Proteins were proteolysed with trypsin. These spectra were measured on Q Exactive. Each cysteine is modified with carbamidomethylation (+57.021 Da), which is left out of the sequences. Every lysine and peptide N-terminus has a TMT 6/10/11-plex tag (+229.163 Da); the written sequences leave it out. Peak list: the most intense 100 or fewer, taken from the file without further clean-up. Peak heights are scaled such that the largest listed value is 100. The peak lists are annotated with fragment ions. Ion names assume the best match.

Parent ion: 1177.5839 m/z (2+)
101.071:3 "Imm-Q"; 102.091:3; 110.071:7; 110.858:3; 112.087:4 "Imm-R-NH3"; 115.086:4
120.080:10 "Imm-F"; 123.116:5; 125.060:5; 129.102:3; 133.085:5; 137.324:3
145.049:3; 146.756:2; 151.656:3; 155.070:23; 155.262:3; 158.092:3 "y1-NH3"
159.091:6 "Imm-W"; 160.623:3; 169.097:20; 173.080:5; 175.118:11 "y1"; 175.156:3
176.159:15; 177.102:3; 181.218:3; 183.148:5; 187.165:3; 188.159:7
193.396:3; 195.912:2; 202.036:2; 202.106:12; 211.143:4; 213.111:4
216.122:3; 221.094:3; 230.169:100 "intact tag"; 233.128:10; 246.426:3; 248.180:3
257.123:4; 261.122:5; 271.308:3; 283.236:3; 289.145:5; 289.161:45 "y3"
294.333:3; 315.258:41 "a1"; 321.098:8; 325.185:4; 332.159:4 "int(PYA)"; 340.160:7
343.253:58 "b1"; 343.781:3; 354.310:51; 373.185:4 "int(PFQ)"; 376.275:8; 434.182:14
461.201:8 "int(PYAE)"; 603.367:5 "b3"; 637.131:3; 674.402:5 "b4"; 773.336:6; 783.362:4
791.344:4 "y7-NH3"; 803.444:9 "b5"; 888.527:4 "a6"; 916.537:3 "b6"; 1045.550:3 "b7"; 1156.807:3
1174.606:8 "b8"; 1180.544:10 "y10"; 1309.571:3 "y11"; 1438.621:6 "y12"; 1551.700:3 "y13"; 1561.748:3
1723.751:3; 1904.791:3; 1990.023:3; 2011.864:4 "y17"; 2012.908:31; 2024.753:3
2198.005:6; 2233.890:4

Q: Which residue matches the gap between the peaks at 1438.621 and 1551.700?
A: Gap: 113.079 | Match: leucine or isoleucine (L/I) | Residue mass: 113.084

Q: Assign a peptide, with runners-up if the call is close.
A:
1. LPYAEIEEPFQAWFDGGR (firm)

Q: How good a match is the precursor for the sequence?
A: -2.1 ppm, based on a calculated m/z of 1177.5864.

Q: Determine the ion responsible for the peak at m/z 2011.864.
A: The peak at m/z 2011.864 is assigned to y17, which represents the last 17 residues (PYAEIEEPFQAWFDGGR), charge 1+.